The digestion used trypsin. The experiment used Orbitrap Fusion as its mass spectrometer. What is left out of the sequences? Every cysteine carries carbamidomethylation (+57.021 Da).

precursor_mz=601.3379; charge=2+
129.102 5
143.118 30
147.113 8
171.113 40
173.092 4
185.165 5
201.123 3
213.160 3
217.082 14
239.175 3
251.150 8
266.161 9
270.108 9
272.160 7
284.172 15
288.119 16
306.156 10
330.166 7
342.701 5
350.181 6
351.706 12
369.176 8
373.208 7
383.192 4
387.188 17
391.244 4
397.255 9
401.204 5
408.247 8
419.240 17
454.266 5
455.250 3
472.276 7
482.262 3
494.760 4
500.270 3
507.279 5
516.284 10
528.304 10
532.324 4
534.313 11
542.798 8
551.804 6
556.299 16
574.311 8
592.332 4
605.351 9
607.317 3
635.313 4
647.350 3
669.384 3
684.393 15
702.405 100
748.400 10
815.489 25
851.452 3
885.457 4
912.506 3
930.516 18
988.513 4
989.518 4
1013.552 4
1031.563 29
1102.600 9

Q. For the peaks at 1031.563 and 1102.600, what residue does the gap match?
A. The gap is 71.037, which matches alanine (A), residue mass 71.037.

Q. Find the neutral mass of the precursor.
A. 1200.661 Da [(m/z − 1.00728) × 2].

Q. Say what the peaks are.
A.
129.10	y(1)-H2O
143.12	a(2)
147.11	y(1)
171.11	b(2)
173.09	internal AT
217.08	internal TD
251.15	internal HL
266.16	y(2)-H2O
270.11	internal ATD-H2O
272.16	b(3)
284.17	y(2)
288.12	internal ATD
306.16	internal PAH
330.17	internal TDL
351.71	y(6)++
369.18	b(4)-H2O
387.19	b(4)
397.26	y(3)
401.20	internal ATDL
408.25	y(7)++
419.24	internal LPAH
472.28	a(5)
482.26	b(5)-H2O
500.27	b(5)
507.28	y(9)-H2O++
516.28	y(9)++
534.31	y(4)
542.80	y(10)-H2O++
551.80	y(10)++
556.30	internal PAHLH
592.33	parent-H2O++
605.35	y(5)
702.41	y(6)
815.49	y(7)
912.51	y(8)-H2O
930.52	y(8)
1013.55	y(9)-H2O
1031.56	y(9)
1102.60	y(10)

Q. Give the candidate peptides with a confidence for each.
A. VATDLPAHLHK (99%)

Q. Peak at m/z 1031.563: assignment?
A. m/z 1031.563 is labelled y(9), which refers to the last 9 residues (TDLPAHLHK), charge 1+.

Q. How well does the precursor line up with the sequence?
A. From the calculated m/z, 601.3380, an error of -0.2 ppm follows.

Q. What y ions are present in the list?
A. y1, y2, y3, y4, y5, y6, y7, y8, y9 and y10.

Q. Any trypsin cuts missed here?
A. Count: 0.